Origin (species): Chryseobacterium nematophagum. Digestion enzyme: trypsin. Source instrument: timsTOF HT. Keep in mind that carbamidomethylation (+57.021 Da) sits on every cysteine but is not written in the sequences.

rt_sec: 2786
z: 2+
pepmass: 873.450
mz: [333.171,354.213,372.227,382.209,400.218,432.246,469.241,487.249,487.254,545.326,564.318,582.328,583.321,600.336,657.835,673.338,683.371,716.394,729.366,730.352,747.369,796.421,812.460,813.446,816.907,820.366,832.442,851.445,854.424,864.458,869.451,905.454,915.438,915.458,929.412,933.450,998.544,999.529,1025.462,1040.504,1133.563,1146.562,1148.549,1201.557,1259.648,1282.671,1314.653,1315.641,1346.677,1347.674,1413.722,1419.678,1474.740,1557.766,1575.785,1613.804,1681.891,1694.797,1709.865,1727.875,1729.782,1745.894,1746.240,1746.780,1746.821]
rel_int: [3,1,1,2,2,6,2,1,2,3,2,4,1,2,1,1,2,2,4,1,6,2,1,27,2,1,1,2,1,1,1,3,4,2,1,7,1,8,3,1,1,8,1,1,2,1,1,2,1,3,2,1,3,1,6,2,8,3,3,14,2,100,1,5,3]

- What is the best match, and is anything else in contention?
  LGTGASLM[Oxidation]WPGNIVQ[Deamidated]GK
Reliability: 95%

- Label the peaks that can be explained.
  a5 at 372.227 | b5-H2O at 382.209 | b5 at 400.218 | y4 at 432.246 | b6-H2O at 469.241 | b6 at 487.249 | y5 at 545.326 | b7-H2O at 582.328 | b7 at 600.336 | b8-CH4SO at 683.371 | y7 at 716.394 | b8-H2O at 729.366 | b8 at 747.369 | y8-NH3 at 796.421 | y8 at 813.446 | y16++ at 816.907 | b9-CH4SO at 869.451 | a9 at 905.454 | b9-H2O at 915.438 | b9 at 933.450 | y9 at 999.529 | y10 at 1146.562 | b12 at 1201.557 | y11 at 1259.648 | y12-CH4SO at 1282.671 | b13 at 1314.653 | y12 at 1346.677 | b14 at 1413.722 | y14 at 1474.740 | y15-H2O at 1557.766 | y15 at 1575.785 | p at 1745.894